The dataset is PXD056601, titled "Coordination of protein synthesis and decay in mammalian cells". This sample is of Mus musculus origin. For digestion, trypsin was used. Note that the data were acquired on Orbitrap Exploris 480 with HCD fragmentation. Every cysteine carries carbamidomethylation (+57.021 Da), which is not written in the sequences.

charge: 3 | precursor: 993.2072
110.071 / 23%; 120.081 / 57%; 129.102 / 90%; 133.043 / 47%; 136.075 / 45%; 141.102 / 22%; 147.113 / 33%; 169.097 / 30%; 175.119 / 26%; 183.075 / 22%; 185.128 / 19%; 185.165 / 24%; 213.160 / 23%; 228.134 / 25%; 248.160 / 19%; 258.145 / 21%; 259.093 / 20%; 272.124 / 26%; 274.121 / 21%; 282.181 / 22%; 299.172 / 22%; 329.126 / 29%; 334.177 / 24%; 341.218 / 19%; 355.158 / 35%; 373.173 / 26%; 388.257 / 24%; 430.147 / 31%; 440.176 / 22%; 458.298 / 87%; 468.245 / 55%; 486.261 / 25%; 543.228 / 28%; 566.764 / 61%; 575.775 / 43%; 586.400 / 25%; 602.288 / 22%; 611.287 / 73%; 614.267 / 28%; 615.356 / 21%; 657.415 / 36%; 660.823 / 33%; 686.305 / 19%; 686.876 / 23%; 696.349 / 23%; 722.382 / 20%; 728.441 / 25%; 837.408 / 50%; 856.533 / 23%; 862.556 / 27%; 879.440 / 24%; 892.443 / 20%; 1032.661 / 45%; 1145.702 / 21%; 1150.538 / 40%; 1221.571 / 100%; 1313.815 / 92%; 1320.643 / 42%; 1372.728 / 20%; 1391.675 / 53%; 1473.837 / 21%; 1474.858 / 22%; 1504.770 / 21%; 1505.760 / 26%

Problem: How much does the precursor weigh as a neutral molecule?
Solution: Taking the proton mass 1.00728 off the m/z and then multiplying by 3 gives 2976.600 Da.

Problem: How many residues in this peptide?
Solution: Number of residues: 28.

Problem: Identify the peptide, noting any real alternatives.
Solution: [Acetyl]-SAATIVHDPSEAVALCPALGLYLKPITK
Est. probability: 99%

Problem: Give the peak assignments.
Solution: {"immonium H": 110.071, "y1-H2O": 129.102, "immonium C(cam)": 133.043, "immonium Y": 136.075, "internal PA-CO": 141.102, "y1": 147.113, "internal PA": 169.097, "b2-H2O": 183.075, "internal AL": 185.128, "internal IV-CO": 185.165, "internal IV": 213.160, "y2": 248.160, "b3": 272.124, "internal LC": 274.121, "internal PAL": 282.181, "internal CPA": 329.126, "internal GLY": 334.177, "b4-H2O": 355.158, "b4": 373.173, "y4": 458.298, "b5-H2O": 468.245, "b5": 486.261, "b11-H2O²⁺": 566.764, "b11²⁺": 575.775, "y5": 586.400, "b12-H2O²⁺": 602.288, "b12²⁺": 611.287, "y12²⁺": 657.415, "b13²⁺": 660.823, "b14²⁺": 696.349, "b7": 722.382, "b8": 837.408, "y7": 862.556, "y9": 1032.661, "b11": 1150.538, "b12": 1221.571, "y12": 1313.815, "b13": 1320.643, "b14": 1391.675, "y13": 1473.837, "b15": 1504.770}

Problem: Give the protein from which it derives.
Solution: A-kinase anchoring protein 17A (Akap17a, A0AAA9WW07), residues 2 to 29.

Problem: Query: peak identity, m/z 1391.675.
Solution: The ion b14 gives the peak at m/z 1391.675; it corresponds to the first 14 residues (SAATIVHDPSEAVA), charge 1+.

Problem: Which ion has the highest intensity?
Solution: m/z 1221.571 is labelled b12, which refers to the first 12 residues (SAATIVHDPSEA), charge 1+.